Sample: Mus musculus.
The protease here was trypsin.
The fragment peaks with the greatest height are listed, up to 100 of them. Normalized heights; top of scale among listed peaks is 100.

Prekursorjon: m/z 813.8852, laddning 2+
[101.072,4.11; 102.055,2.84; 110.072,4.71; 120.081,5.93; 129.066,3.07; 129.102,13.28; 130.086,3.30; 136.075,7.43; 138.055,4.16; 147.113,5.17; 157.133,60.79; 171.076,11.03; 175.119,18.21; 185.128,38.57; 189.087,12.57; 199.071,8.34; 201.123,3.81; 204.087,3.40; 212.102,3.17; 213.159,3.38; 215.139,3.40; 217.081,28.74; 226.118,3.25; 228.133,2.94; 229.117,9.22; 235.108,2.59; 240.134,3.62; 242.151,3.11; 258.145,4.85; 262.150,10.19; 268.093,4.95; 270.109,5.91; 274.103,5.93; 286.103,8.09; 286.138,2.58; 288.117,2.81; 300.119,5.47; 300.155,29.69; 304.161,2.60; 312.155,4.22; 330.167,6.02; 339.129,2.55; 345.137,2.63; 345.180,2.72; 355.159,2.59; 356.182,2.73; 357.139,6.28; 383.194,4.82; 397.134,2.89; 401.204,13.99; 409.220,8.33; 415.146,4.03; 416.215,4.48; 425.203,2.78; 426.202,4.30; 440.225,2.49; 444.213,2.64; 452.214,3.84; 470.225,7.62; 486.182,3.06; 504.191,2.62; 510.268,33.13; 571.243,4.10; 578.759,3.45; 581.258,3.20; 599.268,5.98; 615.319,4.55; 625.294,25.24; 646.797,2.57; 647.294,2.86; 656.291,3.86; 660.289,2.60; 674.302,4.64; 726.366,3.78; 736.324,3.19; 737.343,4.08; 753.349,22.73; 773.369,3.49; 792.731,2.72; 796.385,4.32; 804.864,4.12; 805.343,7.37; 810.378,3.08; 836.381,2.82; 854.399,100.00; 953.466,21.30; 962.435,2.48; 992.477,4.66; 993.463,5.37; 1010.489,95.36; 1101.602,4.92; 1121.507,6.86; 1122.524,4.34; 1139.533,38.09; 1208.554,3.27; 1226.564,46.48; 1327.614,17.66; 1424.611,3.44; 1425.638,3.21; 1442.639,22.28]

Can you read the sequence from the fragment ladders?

Neutral mass 1625.756 Da (precursor m/z 813.8852, 2+).

y series, reading in from the C-terminus, initial value water plus a proton (19.018):
y1 175.119: +156.101 = R
y2 262.150: +87.031 = S
y3 409.220: +147.070 = F
y4 510.268: +101.048 = T
y5 625.294: +115.026 = D
y6 753.349: +128.055 = Q
y7 854.399: +101.050 = T
y8 953.466: +99.067 = V
y9 1010.489: +57.023 = G
y10 1139.533: +129.044 = E
y11 1226.564: +87.031 = S
y12 1327.614: +101.050 = T
y13 1442.639: +115.025 = D
Taking the last y ion from MH+ leaves 184.12 = a gap that fits A + L/I (order open)

The b ladder begins at 1.007 (a proton) and is read from the N-terminus:
b2 185.128: +184.121 = a gap that fits A + L/I (order open)
b3 300.155: +115.027 = D
b4 401.204: +101.049 = T
b? 674.302: +273.098 = a gap that fits C(+57.02) + L/I, or S + W (order open)
b? 773.369: +99.067 = V

Result: (184.121 Da)DTSEGVTQDTFSR, incomplete where a mass is shown.

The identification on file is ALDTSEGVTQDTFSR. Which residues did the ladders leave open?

184.121 = AL (calculated 184.121)
The peptide's calculated mass is 1625.753 Da.

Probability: 99%
Fragment ions:
101.072: imm Q
102.055: imm E
120.081: imm F
157.133: a2
171.076: internal-TS-H2O
175.119: y1
185.128: b2
189.087: internal-TS
199.071: internal-DT-H2O
201.123: internal-VT
217.081: internal-DT
229.117: internal-LD
235.108: internal-FS
240.134: internal-GVT-H2O
258.145: internal-GVT
262.150: y2
274.103: internal-SEG
286.138: internal-EGV
300.155: b3
312.155: internal-LDT-H2O
330.167: internal-LDT
383.194: b4-H2O
401.204: b4
409.220: y3
470.225: b5-H2O
510.268: y4
599.268: b6-H2O
625.294: y5
656.291: b7-H2O
674.302: b7
736.324: y6-NH3
753.349: y6
773.369: b8
836.381: y7-H2O
854.399: y7
953.466: y8
992.477: y9-H2O
993.463: y9-NH3
1010.489: y9
1139.533: y10
1208.554: y11-H2O
1226.564: y11
1327.614: y12
1442.639: y13